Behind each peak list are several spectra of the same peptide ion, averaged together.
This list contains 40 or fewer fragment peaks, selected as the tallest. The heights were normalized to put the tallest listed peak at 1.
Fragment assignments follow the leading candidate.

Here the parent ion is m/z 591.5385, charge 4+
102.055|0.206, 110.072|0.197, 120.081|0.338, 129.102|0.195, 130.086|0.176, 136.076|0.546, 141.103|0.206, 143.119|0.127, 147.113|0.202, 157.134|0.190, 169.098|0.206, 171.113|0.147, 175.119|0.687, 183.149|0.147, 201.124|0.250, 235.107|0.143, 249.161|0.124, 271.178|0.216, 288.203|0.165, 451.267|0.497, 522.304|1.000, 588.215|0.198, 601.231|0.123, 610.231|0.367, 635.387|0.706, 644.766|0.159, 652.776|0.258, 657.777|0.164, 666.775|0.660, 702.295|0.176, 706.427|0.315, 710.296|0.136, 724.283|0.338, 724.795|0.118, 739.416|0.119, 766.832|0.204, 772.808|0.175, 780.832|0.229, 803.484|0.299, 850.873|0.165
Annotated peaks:
ion	m/z
E immonium	102.06
F immonium	120.08
Y immonium	136.08
int. PA-CO	141.10
int. PA	169.10
y1	175.12
a2	183.15
int. AY	235.11
y2-NH3	271.18
y2	288.20
y3	451.27
y4	522.30
y5	635.39
y6	706.43
y7	803.48
Rank 1: IPTAEYQNFTEVEPALAYLR plus a potassium ion in place of a proton (+37.956 Da), site not determined
Match confidence: highly likely, 90%

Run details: The sample was taken from Escherichia coli. Fragmentation = HCD.